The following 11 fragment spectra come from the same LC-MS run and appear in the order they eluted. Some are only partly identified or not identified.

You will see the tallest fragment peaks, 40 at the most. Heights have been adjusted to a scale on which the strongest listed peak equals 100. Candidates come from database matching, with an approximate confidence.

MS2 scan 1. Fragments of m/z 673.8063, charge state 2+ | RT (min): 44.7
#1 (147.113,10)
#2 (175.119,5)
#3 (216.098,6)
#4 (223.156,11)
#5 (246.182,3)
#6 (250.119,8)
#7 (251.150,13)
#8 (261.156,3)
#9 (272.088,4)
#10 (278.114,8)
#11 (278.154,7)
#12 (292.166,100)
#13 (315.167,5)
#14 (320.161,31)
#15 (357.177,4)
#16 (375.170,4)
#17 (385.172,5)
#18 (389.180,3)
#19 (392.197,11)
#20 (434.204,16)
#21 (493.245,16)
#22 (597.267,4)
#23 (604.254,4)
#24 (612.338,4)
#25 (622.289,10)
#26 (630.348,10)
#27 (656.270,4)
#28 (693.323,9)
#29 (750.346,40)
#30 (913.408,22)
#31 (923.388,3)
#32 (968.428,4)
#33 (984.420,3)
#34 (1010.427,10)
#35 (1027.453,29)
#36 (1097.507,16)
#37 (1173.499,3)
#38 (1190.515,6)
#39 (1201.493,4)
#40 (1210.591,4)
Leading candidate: K(fo)YNYGAETNMK
Confidence: 80%
Alternatives: (fo)-KYNYGAETNMK (prob. 10%)
Precursor neutral mass: 1345.598 Da
Peak annotations for the leading candidate:
147.113 y1
278.154 y2
392.197 y3
493.245 y4
622.289 y5
693.323 y6
750.346 y7
913.408 y8
1027.453 y9
1190.515 y10
320.161 b2
434.204 b3
597.267 b4
375.170 y3-NH3
1010.427 y9-NH3
1173.499 y10-NH3
292.166 a2
216.098 internal TN
250.119 internal YN-CO
278.114 internal YN

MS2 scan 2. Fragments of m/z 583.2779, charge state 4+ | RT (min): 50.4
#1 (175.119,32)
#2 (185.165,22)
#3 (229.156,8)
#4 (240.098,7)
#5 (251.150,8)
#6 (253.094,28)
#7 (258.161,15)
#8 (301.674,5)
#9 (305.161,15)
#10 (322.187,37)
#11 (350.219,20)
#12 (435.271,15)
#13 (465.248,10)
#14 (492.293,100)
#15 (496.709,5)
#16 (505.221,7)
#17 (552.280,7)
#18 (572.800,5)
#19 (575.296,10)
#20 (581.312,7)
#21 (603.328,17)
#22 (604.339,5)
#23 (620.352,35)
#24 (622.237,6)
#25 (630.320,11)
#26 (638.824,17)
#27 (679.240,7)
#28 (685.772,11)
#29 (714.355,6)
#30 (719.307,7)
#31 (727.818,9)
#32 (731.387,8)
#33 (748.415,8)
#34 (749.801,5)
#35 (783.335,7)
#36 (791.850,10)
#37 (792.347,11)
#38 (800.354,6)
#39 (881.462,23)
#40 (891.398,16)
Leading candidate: VIHDSQNN(-nh3)YDREQQQGLFR
Confidence: 30%
Alternatives: VIHDSQN(-nh3)NYDREQQQGLFR (prob. 30%); VIHDSQ(-nh3)NNYDREQQQGLFR (prob. 15%)
Precursor neutral mass: 2329.082 Da
Peak annotations for the leading candidate:
175.119 y1
322.187 y2
435.271 y3
492.293 y4
620.352 y5
748.415 y6
581.312 y9++
638.824 y10++
350.219 b3
465.248 b4
552.280 b5
891.398 b8
727.818 b12++
791.850 b13++
305.161 y2-NH3
603.328 y5-NH3
731.387 y6-NH3
572.800 y9-NH3++
719.307 b12-NH3++
783.335 b13-NH3++
185.165 a2
251.150 internal IH
253.094 internal HD
792.347 b13++ iso1

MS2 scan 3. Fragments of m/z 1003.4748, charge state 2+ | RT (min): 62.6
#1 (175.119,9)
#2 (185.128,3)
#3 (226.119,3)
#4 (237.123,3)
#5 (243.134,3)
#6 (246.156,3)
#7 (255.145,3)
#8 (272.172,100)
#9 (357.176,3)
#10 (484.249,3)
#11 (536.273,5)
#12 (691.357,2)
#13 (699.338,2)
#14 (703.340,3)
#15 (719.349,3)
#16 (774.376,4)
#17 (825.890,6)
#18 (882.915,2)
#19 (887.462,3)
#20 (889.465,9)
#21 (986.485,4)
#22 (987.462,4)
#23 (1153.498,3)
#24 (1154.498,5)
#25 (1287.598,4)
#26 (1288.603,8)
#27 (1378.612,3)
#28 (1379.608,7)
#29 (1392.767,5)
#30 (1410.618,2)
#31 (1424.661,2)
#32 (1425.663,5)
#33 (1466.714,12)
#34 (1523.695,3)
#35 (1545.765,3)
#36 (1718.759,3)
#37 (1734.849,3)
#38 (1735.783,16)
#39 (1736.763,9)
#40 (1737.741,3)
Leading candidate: LENPQHGNFN(deam)EQLPDPR
Confidence: 35%
Alternatives: LENPQHGN(deam)FNEQLPDPR (prob. 25%); LENPQHGNFNEQ(deam)LPDPR (prob. 15%)
Precursor neutral mass: 2004.935 Da
Peak annotations for the leading candidate:
175.119 y1
272.172 y2
484.249 y4
1287.598 y11
1424.661 y12
243.134 b2
357.176 b3
719.349 b6
255.145 y2-NH3
691.357 a6
226.119 internal PQ

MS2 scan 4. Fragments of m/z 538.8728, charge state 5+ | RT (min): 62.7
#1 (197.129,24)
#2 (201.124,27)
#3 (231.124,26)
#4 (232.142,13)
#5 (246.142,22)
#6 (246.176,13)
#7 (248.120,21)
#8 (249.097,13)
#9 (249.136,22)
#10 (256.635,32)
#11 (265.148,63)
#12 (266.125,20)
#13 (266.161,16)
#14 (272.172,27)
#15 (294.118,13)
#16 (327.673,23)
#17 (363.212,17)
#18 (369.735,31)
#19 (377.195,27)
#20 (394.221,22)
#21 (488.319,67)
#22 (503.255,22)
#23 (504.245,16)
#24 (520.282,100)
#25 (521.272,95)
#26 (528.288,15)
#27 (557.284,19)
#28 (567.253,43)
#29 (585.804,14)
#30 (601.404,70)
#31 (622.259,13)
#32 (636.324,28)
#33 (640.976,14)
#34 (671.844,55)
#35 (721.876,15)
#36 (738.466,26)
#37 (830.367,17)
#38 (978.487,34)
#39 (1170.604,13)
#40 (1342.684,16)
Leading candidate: KHQYPVEEHTVATDD(-h2o)GYHLTVLR
Confidence: 80%
Alternatives: KHQYPVEEHTVATD(-h2o)DGYHLTVLR (prob. 10%)
Precursor neutral mass: 2689.328 Da
Peak annotations for the leading candidate:
488.319 y4
601.404 y5
738.466 y6
369.735 y6++
528.288 y9++
1170.604 y10
585.804 y10++
636.324 y11++
1342.684 y12
671.844 y12++
266.161 b2
394.221 b3
557.284 b4
327.673 b5++
249.136 b2-NH3
377.195 b3-NH3

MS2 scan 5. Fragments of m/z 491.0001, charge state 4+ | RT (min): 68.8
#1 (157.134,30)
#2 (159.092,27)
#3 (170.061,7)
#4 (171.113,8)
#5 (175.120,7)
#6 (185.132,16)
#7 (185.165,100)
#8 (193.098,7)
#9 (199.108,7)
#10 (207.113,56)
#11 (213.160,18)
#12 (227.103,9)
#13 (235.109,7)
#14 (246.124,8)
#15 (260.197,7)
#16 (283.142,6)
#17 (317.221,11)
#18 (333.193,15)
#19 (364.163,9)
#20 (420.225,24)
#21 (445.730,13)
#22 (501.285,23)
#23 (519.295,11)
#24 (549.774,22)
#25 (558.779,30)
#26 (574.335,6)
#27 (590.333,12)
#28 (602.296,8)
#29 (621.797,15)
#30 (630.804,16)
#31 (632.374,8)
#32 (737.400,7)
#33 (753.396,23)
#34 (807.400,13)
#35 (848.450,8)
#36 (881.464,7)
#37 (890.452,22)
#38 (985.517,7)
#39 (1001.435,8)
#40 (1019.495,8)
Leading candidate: IAYGDGVDK(cam)HTDLVSWK
Confidence: 55%
Alternatives: IAYGDGVD(cam)KHTDLVSWK (prob. 5%); IAYGD(cam)GVDKHTDLVSWK (prob. 5%)
Precursor neutral mass: 1959.971 Da
Peak annotations for the leading candidate:
333.193 y2
420.225 y3
519.295 y4
632.374 y5
848.450 y7
985.517 y8
807.400 y14++
185.132 b2
501.285 y4-H2O
157.134 a2
159.092 imm(W)

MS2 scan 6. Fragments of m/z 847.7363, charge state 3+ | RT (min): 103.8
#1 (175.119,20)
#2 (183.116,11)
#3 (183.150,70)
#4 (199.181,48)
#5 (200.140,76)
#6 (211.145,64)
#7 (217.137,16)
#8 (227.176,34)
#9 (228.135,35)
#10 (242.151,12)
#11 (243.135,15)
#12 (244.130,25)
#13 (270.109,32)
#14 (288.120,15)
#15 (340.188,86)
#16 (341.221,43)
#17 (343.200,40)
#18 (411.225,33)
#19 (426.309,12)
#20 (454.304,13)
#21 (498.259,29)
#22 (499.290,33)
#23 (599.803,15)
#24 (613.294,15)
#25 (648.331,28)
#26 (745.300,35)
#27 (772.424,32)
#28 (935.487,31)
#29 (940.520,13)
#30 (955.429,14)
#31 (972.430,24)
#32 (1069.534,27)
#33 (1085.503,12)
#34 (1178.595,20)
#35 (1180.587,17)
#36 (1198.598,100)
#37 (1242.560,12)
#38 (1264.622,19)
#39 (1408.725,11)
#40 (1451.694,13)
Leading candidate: NIDGNVGFMDTLSNQYSSVGVVN(-nh3)K
Confidence: 35%
Precursor neutral mass: 2540.187 Da
Peak annotations:
244.130 y2
343.200 y3
499.290 y5
772.424 y8
935.487 y9
1264.622 y12
228.135 b2
613.294 b6
200.140 a2

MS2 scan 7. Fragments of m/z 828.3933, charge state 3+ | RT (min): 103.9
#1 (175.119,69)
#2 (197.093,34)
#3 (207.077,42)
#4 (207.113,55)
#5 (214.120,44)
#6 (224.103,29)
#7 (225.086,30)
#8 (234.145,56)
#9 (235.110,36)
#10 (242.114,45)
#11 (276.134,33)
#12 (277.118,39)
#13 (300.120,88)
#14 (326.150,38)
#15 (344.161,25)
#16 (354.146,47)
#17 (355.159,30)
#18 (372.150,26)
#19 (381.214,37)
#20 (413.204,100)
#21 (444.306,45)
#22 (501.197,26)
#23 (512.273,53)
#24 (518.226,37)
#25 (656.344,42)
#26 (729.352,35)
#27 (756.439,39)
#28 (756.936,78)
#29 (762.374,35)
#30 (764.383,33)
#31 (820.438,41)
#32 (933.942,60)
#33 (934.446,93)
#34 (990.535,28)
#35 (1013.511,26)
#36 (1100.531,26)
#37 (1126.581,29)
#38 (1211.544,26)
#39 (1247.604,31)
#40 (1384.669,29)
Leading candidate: (+26)-QSFEVPEQQHFTDLDFQFSK
Confidence: 40%
Precursor neutral mass: 2482.158 Da
Peak annotations:
234.145 y2
381.214 y3
656.344 y5
1100.531 y9
1247.604 y10
1384.669 y11
933.942 y15++
242.114 b2
518.226 b4
224.103 b2-H2O
225.086 b2-NH3
501.197 b4-NH3
214.120 a2
934.446 y15++ iso1

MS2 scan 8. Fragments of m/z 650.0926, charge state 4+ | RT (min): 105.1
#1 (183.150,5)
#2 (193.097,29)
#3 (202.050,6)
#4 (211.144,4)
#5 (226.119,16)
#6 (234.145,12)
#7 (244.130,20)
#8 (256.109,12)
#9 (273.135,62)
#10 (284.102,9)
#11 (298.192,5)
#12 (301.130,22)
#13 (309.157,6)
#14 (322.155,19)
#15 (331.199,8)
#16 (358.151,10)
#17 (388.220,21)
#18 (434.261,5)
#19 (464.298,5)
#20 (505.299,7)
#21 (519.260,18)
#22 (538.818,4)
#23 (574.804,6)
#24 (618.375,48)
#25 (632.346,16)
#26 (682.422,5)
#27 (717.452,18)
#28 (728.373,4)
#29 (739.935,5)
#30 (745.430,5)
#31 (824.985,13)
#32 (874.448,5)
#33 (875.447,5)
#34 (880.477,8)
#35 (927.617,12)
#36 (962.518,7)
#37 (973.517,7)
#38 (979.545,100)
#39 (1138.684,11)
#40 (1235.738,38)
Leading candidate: KPVALLM(ox)HGLLGSADDW(diox)LLMGPSK
Confidence: 30%
Precursor neutral mass: 2596.341 Da
Peak annotations:
234.145 y2
331.199 y3
388.220 y4
519.260 y5
632.346 y6
745.430 y7
538.818 b10++

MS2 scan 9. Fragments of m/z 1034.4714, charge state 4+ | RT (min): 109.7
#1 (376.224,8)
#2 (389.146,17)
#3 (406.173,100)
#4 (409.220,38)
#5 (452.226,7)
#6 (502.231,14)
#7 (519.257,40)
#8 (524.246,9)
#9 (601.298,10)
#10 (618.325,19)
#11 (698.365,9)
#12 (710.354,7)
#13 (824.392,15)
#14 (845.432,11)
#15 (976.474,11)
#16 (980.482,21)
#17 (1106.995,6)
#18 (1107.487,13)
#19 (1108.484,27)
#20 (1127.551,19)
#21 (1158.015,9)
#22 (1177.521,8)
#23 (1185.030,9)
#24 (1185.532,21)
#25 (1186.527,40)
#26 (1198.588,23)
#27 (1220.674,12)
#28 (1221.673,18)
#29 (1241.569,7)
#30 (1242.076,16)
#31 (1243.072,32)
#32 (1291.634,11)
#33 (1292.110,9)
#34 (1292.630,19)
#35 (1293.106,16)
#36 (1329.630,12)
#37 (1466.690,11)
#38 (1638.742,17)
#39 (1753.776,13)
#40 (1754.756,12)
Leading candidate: not identified
Precursor neutral mass: 4133.856 Da

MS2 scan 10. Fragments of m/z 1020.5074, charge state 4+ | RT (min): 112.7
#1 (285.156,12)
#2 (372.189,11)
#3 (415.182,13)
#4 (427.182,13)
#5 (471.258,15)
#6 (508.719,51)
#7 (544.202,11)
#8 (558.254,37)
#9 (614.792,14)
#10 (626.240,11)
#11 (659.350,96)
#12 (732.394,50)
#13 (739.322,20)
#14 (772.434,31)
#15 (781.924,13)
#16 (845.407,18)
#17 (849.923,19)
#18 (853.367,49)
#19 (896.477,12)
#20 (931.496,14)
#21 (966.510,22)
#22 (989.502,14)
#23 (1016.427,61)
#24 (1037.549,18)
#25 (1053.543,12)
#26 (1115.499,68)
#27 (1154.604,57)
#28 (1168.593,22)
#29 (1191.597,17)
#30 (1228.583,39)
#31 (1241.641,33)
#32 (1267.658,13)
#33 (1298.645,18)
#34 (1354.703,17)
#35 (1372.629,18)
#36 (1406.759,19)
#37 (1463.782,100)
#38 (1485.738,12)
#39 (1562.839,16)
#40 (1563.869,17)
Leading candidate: HVC(cam)NNLNYVISGINVYNQDADIVPVVMAH(cam)LPAGTSAR
Confidence: 40%
Precursor neutral mass: 4078.000 Da
Peak annotations:
659.350 y7
772.434 y8
966.510 y9
1037.549 y10
1168.593 y11
1267.658 y12
1463.782 y14
732.394 y14++
1562.839 y15
781.924 y15++
931.496 y18++
1191.597 y22++
1354.703 y25++
285.156 internal GIN
372.189 internal SGIN
415.182 internal DADI

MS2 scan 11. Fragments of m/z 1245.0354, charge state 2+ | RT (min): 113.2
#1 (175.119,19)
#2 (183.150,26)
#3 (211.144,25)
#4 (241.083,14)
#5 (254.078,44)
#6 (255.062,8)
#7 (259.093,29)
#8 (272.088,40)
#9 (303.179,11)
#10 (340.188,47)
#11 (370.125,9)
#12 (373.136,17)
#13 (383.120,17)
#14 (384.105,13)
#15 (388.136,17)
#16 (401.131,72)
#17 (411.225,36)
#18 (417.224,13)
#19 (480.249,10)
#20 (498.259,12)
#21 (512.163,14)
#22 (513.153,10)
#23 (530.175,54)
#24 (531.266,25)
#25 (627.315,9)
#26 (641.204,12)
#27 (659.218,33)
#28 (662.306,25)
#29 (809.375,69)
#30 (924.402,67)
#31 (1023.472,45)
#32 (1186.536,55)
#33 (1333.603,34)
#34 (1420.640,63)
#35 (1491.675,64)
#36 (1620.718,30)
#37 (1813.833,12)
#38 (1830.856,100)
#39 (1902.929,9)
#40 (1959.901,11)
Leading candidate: (ac)-NDEEEPLEASFYVDFMNNQR
Confidence: 60%
Precursor neutral mass: 2488.056 Da
Peak annotations:
175.119 y1
303.179 y2
417.224 y3
531.266 y4
662.306 y5
809.375 y6
924.402 y7
1023.472 y8
1186.536 y9
1333.603 y10
1420.640 y11
1491.675 y12
1620.718 y13
1830.856 y15
1959.901 y16
272.088 b2
401.131 b3
530.175 b4
659.218 b5
1813.833 y15-NH3
254.078 b2-H2O
255.062 b2-NH3
383.120 b3-H2O
384.105 b3-NH3
512.163 b4-H2O
513.153 b4-NH3
641.204 b5-H2O
373.136 a3
183.150 internal PL-CO
211.144 internal PL
241.083 internal EE-H2O
259.093 internal EE
340.188 internal EPL
370.125 internal EEE-H2O
388.136 internal EEE
411.225 internal PLEA
498.259 internal PLEAS

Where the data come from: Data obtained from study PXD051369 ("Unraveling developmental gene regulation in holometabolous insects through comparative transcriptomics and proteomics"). The sample was taken from Bombyx mori. Recorded for this sample: material: whole animal; time: egg, freshly laid (white); stage: egg. Proteolysis: trypsin. Precursors were fragmented using HCD; instrument: Orbitrap Exploris 480.